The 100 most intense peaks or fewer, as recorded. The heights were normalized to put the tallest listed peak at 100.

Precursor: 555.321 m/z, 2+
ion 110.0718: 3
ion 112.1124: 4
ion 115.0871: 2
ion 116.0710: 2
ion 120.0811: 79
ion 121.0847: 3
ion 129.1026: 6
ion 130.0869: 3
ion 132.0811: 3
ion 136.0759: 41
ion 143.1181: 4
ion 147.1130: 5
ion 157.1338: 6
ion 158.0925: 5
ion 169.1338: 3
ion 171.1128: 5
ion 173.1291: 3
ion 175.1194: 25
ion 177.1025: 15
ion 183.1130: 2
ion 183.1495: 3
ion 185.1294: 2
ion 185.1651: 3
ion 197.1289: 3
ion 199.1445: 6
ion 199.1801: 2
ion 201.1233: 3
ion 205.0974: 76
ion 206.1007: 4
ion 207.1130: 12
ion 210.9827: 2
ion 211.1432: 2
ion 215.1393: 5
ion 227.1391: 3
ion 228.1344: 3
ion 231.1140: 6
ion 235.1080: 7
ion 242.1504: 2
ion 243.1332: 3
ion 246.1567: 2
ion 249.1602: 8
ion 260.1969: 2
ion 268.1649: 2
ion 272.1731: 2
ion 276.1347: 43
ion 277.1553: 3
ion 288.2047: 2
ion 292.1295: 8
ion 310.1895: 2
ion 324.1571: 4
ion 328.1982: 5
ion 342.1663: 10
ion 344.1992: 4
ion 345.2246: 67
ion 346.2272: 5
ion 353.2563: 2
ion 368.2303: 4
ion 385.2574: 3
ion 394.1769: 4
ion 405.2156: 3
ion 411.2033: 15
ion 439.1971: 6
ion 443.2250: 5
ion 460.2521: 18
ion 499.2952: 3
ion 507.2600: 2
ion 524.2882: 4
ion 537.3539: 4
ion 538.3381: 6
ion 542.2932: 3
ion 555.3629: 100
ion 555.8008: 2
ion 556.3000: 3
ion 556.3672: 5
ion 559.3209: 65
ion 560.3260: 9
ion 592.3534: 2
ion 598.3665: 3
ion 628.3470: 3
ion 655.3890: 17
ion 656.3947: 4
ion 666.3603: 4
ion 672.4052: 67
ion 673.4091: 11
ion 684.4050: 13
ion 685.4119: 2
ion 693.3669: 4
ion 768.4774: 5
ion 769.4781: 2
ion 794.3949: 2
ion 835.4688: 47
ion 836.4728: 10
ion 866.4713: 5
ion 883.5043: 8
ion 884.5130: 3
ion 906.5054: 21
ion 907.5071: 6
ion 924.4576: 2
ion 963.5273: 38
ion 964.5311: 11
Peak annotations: 175.1194 = y1, 288.2047 = y2, 385.2574 = y3, 598.3665 = y6, 655.3890 = y7, 328.1982 = y7 2+, 768.4774 = y8, 883.5043 = y9, 227.1391 = b2, 342.1663 = b3, 158.0925 = y1-NH3, 368.2303 = y3-NH3, 866.4713 = y9-NH3, 324.1571 = b3-H2O, 112.1124 = a1, 199.1445 = a2, 656.3947 = y7 isotope, 769.4781 = y8 isotope, 884.5130 = y9 isotope
ID: [Delta:H(2)C(2)]-ISDLGGGVPLR
Assignment confidence: 40%
Precursor neutral mass: 1108.627 Da

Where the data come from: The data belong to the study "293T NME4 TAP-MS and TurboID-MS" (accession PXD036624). The origin of the sample is Homo sapiens. Sample details: strain: HEK293T; material: cells; treatment: bait: NME4. Protein digestion was performed with trypsin. The peptide ions were fragmented by HCD; the mass spectrometer was Q Exactive HF.